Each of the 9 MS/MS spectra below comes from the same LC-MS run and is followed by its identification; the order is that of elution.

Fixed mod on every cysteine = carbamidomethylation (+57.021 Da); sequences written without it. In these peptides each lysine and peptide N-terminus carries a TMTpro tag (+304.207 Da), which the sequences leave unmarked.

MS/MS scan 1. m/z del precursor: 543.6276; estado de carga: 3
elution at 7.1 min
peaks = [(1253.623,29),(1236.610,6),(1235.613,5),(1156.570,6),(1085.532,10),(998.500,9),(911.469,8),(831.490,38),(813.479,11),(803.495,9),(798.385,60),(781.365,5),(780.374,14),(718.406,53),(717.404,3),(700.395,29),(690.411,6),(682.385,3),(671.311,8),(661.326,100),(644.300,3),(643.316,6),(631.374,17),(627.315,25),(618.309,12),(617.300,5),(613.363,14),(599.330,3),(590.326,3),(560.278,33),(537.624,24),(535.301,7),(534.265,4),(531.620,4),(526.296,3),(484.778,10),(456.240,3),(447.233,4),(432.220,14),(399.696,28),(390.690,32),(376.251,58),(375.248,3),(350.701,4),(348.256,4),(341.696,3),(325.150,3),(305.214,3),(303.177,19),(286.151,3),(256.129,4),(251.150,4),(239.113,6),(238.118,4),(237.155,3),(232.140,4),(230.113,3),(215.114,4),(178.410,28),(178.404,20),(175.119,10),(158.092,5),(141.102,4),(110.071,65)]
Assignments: 175.119 y1+, 232.140 y2+, 303.177 y3+, 432.220 y4+, 560.278 y5+, 661.326 y6+, 798.385 y7+, 399.696 y7++, 911.469 y8+, 456.240 y8++, 998.500 y9+, 1085.532 y10+, 1156.570 y11+, 1253.623 y12+, 627.315 y12++, 376.251 b1+, 631.374 b4+, 718.406 b5+, 831.490 b6+, 484.778 b7++, 535.301 b8++, 599.330 b9++, 158.092 y1-NH3+, 215.114 y2-NH3+, 286.151 y3-NH3+, 643.316 y6-H2O+, 644.300 y6-NH3+, 780.374 y7-H2O+, 781.365 y7-NH3+, 390.690 y7-H2O++, 447.233 y8-H2O++, 534.265 y10-H2O++, 1235.613 y12-H2O+, 618.309 y12-H2O++, 613.363 b4-H2O+, 700.395 b5-H2O+, 813.479 b6-H2O+, 526.296 b8-H2O++, 590.326 b9-H2O++, 348.256 a1+, 690.411 a5+, 803.495 a6+, 537.624 parent-H2O+++, 230.113 internal TQ, 238.118 internal PAS-H2O, 239.113 internal HT, 251.150 internal LH, 256.129 internal PAS, 110.071 imm(H), 305.214 intact tag, 1236.610 y12-H2O+ isotope
Rank 1: APASSLHTQEAGR
Confidence: 0.99

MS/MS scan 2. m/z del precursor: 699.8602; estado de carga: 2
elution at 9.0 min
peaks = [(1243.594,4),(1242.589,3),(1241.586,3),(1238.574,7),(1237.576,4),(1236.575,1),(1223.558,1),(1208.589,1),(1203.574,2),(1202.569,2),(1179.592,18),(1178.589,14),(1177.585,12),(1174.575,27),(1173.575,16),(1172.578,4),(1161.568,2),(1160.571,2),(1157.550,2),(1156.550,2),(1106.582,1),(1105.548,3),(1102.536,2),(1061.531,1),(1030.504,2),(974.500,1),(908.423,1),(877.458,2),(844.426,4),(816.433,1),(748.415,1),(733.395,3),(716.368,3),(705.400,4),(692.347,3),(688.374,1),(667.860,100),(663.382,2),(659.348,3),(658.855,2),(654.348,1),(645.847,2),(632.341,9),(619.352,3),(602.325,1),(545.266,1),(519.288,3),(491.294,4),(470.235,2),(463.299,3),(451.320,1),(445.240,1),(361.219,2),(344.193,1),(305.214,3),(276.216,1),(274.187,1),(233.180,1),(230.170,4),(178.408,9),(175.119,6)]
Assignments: 175.119 y1+, 274.187 y2+, 361.219 y3+, 519.288 y5+, 908.423 y8+, 491.294 b1+, 619.352 b2+, 733.395 b3+, 344.193 y3-NH3+, 445.240 y4-NH3+, 844.426 y8-CH4SO+, 602.325 b2-NH3+, 716.368 b3-NH3+, 816.433 b4-CH4SO+, 974.500 b6-CH4SO+, 1061.531 b7-CH4SO+, 463.299 a1+, 705.400 a3+, 667.860 parent-CH4SO++, 305.214 intact tag
Rank 1: WQNM[Oxidation]GTSVR
Confidence: 0.90

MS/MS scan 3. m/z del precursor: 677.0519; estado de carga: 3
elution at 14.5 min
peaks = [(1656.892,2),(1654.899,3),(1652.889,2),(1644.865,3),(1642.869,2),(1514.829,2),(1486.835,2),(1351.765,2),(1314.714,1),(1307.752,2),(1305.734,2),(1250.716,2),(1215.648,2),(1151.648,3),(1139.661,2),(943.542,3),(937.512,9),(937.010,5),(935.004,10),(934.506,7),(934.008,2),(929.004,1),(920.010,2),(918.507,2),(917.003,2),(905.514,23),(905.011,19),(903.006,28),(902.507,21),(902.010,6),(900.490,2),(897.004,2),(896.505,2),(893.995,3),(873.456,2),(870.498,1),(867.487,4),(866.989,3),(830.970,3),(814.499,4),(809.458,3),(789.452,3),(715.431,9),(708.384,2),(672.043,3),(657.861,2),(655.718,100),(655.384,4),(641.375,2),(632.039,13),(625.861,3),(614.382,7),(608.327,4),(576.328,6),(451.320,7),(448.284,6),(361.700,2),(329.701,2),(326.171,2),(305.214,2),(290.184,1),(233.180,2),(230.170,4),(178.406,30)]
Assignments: 451.320 y1+, 614.382 y2+, 715.431 y3+, 814.499 y4+, 943.542 y5+, 1139.661 y7+, 1307.752 y9+, 789.452 y11++, 361.700 b3++, 1215.648 b8+, 608.327 b8++, 1314.714 b9+, 657.861 b9++, 708.384 b10++, 873.456 b5-NH3+, 1151.648 b8-CH4SO+, 1250.716 b9-CH4SO+, 1351.765 b10-CH4SO+, 1514.829 b11-CH4SO+, 655.718 parent-CH4SO+++, 305.214 intact tag
Rank 1: M[Oxidation]NRPAPVEVTYK
Confidence: 0.90

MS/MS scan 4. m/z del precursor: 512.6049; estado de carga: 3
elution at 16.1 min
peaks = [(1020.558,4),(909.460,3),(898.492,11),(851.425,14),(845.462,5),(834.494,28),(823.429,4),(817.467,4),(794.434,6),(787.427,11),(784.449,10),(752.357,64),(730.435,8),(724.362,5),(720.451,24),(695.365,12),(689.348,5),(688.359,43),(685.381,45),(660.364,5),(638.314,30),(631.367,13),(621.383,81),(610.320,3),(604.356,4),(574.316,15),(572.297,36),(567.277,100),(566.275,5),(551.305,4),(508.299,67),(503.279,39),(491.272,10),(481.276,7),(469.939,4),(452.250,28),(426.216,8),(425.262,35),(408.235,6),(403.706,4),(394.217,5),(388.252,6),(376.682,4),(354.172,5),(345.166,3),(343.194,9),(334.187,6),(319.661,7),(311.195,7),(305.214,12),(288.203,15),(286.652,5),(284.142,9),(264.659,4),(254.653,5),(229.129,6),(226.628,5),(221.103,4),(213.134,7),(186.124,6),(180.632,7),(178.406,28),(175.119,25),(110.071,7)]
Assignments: 175.119 y1+, 288.203 y2+, 425.262 y3+, 213.134 y3++, 572.297 y4+, 286.652 y4++, 685.381 y5+, 343.194 y5++, 784.449 y6+, 898.492 y7+, 452.250 b1+, 567.277 b2+, 638.314 b3+, 752.357 b4+, 851.425 b5+, 408.235 y3-NH3+, 508.299 y4-CH4SO+, 254.653 y4-CH4SO++, 621.383 y5-CH4SO+, 311.195 y5-CH4SO++, 720.451 y6-CH4SO+, 834.494 y7-CH4SO+, 1020.558 y9-CH4SO+, 503.279 b2-CH4SO+, 574.316 b3-CH4SO+, 688.359 b4-CH4SO+, 787.427 b5-CH4SO+, 610.320 a3+, 724.362 a4+, 823.429 a5+, 491.272 parent-CH4SO+++, 110.071 imm(H), 305.214 intact tag
Rank 1: M[Oxidation]DANVLM[Oxidation]HLR
Confidence: 0.99

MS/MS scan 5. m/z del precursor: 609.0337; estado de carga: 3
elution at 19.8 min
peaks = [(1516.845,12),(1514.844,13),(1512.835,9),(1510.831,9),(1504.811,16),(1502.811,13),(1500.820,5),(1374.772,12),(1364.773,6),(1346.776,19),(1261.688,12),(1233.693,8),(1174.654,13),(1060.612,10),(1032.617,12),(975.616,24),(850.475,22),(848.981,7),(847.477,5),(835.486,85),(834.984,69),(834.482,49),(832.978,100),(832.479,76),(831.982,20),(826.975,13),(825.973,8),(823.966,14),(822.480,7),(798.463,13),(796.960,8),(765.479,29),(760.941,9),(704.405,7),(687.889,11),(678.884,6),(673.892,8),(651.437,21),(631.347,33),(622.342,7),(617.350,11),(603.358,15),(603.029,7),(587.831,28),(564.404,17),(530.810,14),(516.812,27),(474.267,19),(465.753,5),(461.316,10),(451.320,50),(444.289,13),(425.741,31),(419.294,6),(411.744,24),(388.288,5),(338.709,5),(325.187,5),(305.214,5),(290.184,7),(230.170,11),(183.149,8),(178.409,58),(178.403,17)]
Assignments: 451.320 y1+, 564.404 y2+, 651.437 y3+, 765.479 y4+, 975.616 y6+, 1364.773 y9+, 461.316 b1+, 850.475 b4+, 425.741 b4++, 474.267 b5++, 1060.612 b6+, 530.810 b6++, 1174.654 b7+, 587.831 b7++, 1261.688 b8+, 631.347 b8++, 1374.772 b9+, 687.889 b9++, 1346.776 y9-H2O+, 673.892 y9-H2O++, 704.405 b3-NH3+, 465.753 b5-NH3++, 622.342 b8-H2O++, 678.884 b9-H2O++, 822.480 a4+, 1032.617 a6+, 1233.693 a8+, 603.029 parent-H2O+++, 603.358 parent-NH3+++, 325.187 internal PIN, 305.214 intact tag
Rank 1: RPYEPINSIK
Confidence: 0.99

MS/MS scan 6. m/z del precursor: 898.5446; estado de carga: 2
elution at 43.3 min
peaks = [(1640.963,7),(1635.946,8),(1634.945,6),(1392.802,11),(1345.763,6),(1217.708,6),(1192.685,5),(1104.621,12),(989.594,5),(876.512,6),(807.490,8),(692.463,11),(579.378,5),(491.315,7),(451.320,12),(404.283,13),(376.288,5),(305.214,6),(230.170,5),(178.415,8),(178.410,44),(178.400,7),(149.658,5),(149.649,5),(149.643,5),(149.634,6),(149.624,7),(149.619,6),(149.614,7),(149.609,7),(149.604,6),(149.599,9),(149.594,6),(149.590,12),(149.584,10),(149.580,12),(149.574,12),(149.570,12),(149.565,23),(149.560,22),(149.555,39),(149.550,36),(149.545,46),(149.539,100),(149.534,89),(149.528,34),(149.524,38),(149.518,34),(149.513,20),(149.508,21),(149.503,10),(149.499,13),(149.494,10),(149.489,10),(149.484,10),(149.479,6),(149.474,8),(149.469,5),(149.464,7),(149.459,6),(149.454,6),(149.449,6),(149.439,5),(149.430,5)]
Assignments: 451.320 y1+, 579.378 y2+, 692.463 y3+, 807.490 y4+, 1192.685 y8+, 1392.802 y10+, 404.283 b1+, 491.315 b2+, 876.512 b6+, 989.594 b7+, 1104.621 b8+, 1217.708 b9+, 1345.763 b10+, 376.288 a1+, 305.214 intact tag
Rank 1: VSLGSQIDLQK
Confidence: 0.90

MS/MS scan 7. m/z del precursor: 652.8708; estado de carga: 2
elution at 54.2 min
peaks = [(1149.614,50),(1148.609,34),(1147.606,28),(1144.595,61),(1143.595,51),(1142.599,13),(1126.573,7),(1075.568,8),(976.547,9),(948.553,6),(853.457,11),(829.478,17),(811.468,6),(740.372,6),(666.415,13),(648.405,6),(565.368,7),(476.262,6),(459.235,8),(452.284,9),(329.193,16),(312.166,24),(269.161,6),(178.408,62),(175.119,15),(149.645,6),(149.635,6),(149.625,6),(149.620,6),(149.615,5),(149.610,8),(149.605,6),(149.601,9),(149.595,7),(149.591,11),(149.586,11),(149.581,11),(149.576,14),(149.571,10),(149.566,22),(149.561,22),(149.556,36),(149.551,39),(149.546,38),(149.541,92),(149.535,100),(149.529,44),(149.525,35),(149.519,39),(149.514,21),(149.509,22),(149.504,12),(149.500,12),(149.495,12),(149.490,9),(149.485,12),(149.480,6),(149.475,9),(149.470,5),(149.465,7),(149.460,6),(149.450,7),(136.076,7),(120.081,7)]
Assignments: 175.119 y1+, 329.193 y3+, 476.262 y4+, 740.372 y6+, 853.457 y7+, 452.284 b1+, 565.368 b2+, 666.415 b3+, 829.478 b4+, 976.547 b5+, 312.166 y3-NH3+, 459.235 y4-NH3+, 648.405 b3-H2O+, 811.468 b4-H2O+, 948.553 a5+, 120.081 imm(F), 136.076 imm(Y)
Rank 1: FLTYFPGR
Confidence: 0.90

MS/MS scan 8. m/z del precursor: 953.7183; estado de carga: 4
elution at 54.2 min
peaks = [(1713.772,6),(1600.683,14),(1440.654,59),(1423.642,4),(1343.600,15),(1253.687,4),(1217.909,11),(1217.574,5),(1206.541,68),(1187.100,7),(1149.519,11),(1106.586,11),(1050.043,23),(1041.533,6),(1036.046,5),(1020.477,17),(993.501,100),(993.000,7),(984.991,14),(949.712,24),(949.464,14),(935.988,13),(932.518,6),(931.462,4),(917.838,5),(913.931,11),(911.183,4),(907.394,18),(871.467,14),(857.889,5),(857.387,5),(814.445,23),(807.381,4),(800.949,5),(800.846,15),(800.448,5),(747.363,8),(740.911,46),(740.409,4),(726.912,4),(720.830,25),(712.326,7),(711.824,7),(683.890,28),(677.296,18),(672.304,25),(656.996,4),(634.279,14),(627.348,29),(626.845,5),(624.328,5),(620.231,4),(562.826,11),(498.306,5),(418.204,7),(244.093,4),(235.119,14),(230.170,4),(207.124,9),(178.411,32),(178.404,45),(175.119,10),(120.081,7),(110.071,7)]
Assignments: 175.119 y1+, 418.204 y3+, 634.279 y5+, 747.363 y6+, 907.394 y7+, 1020.477 y8+, 1149.519 y9+, 1206.541 y10+, 1343.600 y11+, 672.304 y11++, 1440.654 y12+, 720.830 y12++, 1600.683 y13+, 800.846 y13++, 1713.772 y14+, 857.387 y14++, 913.931 y15++, 498.306 b3++, 562.826 b4++, 1253.687 b5+, 627.348 b5++, 683.890 b6++, 740.911 b7++, 814.445 b8++, 871.467 b9++, 935.988 b10++, 993.501 b11++, 1050.043 b12++, 1106.586 b13++, 931.462 b18+++, 711.824 y12-H2O++, 984.991 b11-NH3++, 1041.533 b12-NH3++, 949.464 parent-NH3++++, 207.124 internal PH-CO, 235.119 internal PH, 244.093 internal NE, 110.071 imm(H), 120.081 imm(F), 712.326 y12-H2O++ isotope, 857.889 y14++ isotope, 949.712 parent-NH3++++ isotope
Rank 1: KEEEELNFNEDILCPHGELCISENER
Confidence: 0.99

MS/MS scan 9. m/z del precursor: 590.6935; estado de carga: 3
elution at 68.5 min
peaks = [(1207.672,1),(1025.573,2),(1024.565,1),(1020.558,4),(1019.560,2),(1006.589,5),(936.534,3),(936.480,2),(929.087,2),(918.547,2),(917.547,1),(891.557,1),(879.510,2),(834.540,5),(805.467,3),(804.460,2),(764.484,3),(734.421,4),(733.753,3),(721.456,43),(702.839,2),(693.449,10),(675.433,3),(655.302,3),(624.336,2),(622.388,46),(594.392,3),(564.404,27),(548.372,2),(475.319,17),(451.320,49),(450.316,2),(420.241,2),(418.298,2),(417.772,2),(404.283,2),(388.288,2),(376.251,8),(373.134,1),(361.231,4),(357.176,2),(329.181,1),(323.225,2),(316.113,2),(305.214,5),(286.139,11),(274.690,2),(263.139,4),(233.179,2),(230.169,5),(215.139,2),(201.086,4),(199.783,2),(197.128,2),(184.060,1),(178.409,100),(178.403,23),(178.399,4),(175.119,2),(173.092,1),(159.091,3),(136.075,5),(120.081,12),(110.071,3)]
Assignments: 451.320 y1+, 564.404 y2+, 693.449 y3+, 764.484 y4+, 879.510 y5+, 936.534 y6+, 376.251 b1+, 475.319 b2+, 622.388 b3+, 721.456 b4+, 834.540 b5+, 891.557 b6+, 1006.589 b7+, 675.433 y3-H2O+, 594.392 a3+, 173.092 internal AE-CO, 201.086 internal AE, 286.139 internal LGD, 316.113 internal DAE, 357.176 internal LGDA, 373.134 internal GDAE, 120.081 imm(F), 305.214 intact tag
Rank 1: AVFVLGDAELK
Confidence: 0.99

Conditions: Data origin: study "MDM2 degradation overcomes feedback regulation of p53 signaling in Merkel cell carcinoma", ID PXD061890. The sample comes from Homo sapiens. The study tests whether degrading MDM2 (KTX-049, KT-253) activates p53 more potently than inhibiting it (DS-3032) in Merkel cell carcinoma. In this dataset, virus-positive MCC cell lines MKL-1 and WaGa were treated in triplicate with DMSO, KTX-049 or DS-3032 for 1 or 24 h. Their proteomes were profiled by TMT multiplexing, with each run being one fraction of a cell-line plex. Cells lysed in 8 M urea/EPPS, reduced (TCEP), alkylated (iodoacetamide), methanol-chloroform precipitated, trypsin digested, TMT labelled and fractionated; analysed on Orbitrap Fusion Lumos. Proteins were subjected to digestion with trypsin. Measured on Orbitrap Fusion Lumos (HCD).